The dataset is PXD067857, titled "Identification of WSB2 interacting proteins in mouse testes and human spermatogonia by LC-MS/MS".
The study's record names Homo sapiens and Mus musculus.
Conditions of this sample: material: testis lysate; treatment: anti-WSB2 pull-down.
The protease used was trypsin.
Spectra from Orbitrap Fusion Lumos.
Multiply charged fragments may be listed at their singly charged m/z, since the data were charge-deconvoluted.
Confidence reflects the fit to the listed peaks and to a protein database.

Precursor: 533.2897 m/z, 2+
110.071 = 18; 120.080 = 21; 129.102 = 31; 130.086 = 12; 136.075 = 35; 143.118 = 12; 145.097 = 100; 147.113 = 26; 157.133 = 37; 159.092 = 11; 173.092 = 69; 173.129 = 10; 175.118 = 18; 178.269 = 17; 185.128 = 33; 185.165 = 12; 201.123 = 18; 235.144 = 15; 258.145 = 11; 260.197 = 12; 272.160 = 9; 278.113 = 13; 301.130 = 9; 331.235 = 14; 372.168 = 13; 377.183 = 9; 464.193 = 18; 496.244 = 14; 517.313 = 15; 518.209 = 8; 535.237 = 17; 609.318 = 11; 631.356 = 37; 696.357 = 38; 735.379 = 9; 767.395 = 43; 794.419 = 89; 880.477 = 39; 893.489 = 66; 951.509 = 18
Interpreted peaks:
145.097	a2
794.419	y6
173.092	b2
893.489	y7
157.133	int AL-28
631.356	y5
136.075	Y immonium
185.128	int AL
129.102	y1-18
147.113	y1
464.193	int YNW
517.313	y4
331.235	y3
372.168	int NWA
278.113	int YN
130.086	y1-17
260.197	y2
159.092	W immonium
377.183	int VYN
272.160	b3
301.130	int NW
Suggested sequence: TAVYNWALK
Probability correct: 99%
Molecular formula: C51H76N12O13; Calculated monoisotopic mass: 1064.5655 Da; Mass error: -0.6 ppm; Intensity explained: 65%; Bonds covered: 7 of 8; Protein: Serine/threonine-protein kinase ATR (Atr, Q9JKK8); Measured neutral mass: 1064.565 Da; Residues the ladder does not order: T1-A2